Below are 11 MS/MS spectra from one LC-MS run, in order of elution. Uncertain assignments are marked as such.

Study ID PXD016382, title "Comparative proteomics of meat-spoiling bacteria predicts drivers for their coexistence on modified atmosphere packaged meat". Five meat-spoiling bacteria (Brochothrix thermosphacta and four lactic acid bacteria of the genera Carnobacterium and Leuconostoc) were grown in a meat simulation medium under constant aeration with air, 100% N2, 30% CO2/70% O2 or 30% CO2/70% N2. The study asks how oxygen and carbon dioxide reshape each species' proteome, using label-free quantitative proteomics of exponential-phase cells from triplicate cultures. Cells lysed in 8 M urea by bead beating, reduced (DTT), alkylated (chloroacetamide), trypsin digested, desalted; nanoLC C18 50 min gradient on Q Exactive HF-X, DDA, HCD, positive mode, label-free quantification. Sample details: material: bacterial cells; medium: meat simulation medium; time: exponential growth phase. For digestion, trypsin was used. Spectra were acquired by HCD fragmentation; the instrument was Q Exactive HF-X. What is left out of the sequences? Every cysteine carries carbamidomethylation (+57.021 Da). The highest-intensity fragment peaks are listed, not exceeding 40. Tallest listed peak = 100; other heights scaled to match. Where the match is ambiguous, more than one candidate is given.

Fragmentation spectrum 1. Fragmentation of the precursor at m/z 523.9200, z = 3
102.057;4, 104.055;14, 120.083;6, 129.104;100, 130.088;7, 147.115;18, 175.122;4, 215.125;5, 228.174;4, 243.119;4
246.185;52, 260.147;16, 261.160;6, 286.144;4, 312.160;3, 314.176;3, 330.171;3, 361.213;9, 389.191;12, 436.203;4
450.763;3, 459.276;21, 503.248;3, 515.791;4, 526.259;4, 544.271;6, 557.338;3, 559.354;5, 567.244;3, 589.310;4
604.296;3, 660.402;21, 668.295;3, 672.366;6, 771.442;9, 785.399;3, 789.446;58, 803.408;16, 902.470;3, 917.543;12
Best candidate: KIESVSEETMNM(ox)R - highly likely; or KIESVSEETM(ox)NMR - less likely
The doubt is over which residue is modified.
Protein match: Uncharacterized protein (CKN69_09880, A0A7Z8CYY5)
Ions assigned under the best match:
175.122: y1
436.203: y3
567.244: y4
668.295: y5
557.338: b5
503.248: y4-CH4SO
604.296: y5-CH4SO
314.176: b6-NH3++
102.057: Imm-E
104.055: Imm-M
Apparently also in the isolation window: MKETVVDVK, 2+, precursor 524.80. Ions: y1 147.115, y2 246.185, b2 260.147, y3 361.213, b3 389.191, y5 559.354, b5 589.310, y6 660.402, y7 789.446, b7 803.408, y8 917.543

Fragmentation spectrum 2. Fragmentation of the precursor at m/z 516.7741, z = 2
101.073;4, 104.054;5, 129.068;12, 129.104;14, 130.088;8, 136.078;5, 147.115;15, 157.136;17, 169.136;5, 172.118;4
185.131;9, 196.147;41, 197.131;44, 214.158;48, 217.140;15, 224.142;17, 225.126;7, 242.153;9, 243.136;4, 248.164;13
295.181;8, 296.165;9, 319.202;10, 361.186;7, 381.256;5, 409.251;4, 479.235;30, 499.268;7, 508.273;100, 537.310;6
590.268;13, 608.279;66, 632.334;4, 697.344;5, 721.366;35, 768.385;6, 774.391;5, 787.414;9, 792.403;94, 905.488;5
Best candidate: GETILAADDK - about even
Ions assigned:
147.115: y1
632.334: y6
130.088: y1-NH3

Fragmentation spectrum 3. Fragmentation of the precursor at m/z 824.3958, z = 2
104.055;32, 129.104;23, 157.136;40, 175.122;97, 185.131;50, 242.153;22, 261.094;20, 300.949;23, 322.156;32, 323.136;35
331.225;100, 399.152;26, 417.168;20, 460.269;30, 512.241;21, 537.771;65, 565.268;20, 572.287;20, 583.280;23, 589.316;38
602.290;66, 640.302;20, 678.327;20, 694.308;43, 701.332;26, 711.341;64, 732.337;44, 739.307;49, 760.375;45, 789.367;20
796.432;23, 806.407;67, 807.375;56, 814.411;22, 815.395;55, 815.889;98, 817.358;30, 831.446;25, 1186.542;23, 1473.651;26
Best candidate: ALMEENELEEERR - almost certain
Ions assigned:
175.122: y1
331.225: y2
460.269: y3
589.316: y4
831.446: y6
537.771: y8++
602.290: y9++
732.337: y11++
185.131: b2
817.358: b7
572.287: y4-NH3
701.332: y5-NH3
814.411: y6-NH3
1186.542: y9-NH3
157.136: a2
815.395: parent-H2O++
815.889: parent-NH3++
261.094: ME internal
104.055: Imm-M

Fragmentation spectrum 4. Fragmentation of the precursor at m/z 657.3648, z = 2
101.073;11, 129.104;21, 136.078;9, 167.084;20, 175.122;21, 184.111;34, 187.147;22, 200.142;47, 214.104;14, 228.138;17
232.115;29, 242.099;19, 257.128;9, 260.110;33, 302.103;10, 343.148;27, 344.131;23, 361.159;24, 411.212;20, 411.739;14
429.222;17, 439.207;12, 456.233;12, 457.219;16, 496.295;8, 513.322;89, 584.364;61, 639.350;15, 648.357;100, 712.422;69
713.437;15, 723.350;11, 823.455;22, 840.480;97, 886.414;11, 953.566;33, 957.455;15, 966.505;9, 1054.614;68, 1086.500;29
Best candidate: QMTIQQAPQIR - almost certain
Ions assigned:
175.122: y1
513.322: y4
584.364: y5
712.422: y6
840.480: y7
953.566: y8
1054.614: y9
260.110: b2
361.159: b3
496.295: y4-NH3
823.455: y7-NH3
242.099: b2-H2O
343.148: b3-H2O
344.131: b3-NH3
456.233: b4-H2O
457.219: b4-NH3
101.073: a1
232.115: a2
648.357: parent-H2O++
257.128: QQ internal

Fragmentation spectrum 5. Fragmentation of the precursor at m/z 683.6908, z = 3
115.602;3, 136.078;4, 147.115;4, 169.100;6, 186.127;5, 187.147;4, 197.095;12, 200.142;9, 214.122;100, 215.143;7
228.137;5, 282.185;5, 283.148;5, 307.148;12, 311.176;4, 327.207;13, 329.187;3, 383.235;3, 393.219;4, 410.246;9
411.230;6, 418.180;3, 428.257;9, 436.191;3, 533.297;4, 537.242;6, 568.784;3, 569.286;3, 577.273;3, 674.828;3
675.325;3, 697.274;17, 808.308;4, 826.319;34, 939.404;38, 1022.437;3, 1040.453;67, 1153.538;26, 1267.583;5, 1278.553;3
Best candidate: LEKYFSDTPDATAHVNLK - about even
Ions assigned:
147.115: y1
533.297: y10++
1267.583: b11
215.143: a2
136.078: Imm-Y

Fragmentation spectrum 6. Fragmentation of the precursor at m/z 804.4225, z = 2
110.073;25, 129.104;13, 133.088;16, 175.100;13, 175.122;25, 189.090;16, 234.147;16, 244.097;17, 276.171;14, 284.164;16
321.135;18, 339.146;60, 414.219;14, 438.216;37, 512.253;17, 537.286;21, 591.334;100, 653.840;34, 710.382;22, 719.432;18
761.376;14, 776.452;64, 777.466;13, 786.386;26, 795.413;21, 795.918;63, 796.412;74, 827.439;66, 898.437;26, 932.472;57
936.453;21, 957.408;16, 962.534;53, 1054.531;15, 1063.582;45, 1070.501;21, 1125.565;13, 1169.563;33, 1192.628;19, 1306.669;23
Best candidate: TSINETWGKPAFTR - almost certain
Ions assigned:
175.122: y1
276.171: y2
591.334: y5
719.432: y6
776.452: y7
962.534: y8
1063.582: y9
1192.628: y10
1306.669: y11
653.840: y11++
710.382: y12++
189.090: b2
284.164: b3-H2O
795.413: parent-H2O++
795.918: parent-NH3++
796.412: parent-NH3++ isotope

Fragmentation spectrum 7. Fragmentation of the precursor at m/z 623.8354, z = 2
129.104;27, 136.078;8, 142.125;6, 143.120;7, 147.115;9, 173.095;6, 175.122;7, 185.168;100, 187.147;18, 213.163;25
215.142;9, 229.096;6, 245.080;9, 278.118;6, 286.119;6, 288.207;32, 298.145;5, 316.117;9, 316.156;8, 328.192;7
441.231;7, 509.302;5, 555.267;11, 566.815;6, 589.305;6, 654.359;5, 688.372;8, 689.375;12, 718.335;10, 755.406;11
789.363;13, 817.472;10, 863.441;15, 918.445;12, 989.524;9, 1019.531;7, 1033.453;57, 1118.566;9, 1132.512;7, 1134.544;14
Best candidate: KEEADALLAMR - highly likely
Protein match: DNA polymerase III PolC-type (polC, A0AAW8RE42)
Ions assigned:
175.122: y1
989.524: y9
1118.566: y10

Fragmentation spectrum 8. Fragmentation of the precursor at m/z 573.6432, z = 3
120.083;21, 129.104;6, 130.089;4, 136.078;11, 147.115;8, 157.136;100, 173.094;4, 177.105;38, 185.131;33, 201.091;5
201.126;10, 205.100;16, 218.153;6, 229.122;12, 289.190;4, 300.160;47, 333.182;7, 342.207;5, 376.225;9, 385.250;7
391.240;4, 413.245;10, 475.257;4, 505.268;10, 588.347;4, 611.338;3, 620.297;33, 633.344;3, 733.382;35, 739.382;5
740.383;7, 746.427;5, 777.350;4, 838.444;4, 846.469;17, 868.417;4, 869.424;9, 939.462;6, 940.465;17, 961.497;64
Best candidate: TCDRPFPTTAQIALK - about even
Ions assigned:
147.115: y1
777.350: b6
130.089: y1-NH3
120.083: Imm-F

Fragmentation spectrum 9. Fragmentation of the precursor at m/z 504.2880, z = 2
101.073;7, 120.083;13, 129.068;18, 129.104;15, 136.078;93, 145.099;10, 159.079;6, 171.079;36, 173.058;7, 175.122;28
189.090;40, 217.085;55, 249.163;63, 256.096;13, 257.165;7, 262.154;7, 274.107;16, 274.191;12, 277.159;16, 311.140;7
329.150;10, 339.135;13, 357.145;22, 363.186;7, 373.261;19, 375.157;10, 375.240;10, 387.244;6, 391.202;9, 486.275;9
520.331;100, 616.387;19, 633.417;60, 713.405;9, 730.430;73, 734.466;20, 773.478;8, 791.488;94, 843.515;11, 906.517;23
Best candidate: TDGTIFVVR - almost certain
Protein match: Tyrosine-protein kinase CpsD (CKN69_01920, A0A2R7ZYZ3)
Ions assigned:
175.122: y1
274.191: y2
373.261: y3
520.331: y4
633.417: y5
734.466: y6
791.488: y7
906.517: y8
217.085: b2
274.107: b3
375.157: b4
257.165: y2-NH3
616.387: y5-NH3
773.478: y7-H2O
387.244: y7-H2O++
256.096: b3-H2O
357.145: b4-H2O
189.090: a2
159.079: GT internal
173.058: DG internal
120.083: Imm-F

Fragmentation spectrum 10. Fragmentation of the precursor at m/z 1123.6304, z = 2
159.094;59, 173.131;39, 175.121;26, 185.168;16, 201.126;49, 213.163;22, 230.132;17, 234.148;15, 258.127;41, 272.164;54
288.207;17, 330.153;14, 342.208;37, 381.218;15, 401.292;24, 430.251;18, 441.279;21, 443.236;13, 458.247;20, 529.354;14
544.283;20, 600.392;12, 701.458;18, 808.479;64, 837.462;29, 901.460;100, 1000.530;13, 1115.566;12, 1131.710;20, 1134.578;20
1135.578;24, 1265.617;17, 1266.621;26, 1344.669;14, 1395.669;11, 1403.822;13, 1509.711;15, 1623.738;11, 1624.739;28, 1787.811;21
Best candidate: TPMISLAEGNTPLIPLHNLSK - highly likely
Ions assigned:
234.148: y2
808.479: y7
1131.710: y10
1403.822: y13
330.153: b3
443.236: b4
1115.566: b11

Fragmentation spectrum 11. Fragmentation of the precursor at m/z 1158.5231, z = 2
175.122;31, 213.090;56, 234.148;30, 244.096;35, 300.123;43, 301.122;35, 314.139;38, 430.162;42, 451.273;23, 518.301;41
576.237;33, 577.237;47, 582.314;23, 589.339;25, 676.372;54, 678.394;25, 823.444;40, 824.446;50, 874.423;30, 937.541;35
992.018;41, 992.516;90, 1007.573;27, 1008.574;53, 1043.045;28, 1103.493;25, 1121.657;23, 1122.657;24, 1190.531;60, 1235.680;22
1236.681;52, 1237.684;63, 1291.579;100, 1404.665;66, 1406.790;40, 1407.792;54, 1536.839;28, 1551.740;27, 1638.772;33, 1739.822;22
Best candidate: DANEFTSFLTSNDYEMYIR - almost certain
Protein match: YceG-like family protein (CKN69_12285, A0A7Z8G4D5)
Ions assigned:
175.122: y1
451.273: y3
582.314: y4
874.423: y6
1103.493: y8
1190.531: y9
1291.579: y10
1404.665: y11
1551.740: y12
1638.772: y13
1739.822: y14
301.122: b3
430.162: b4
577.237: b5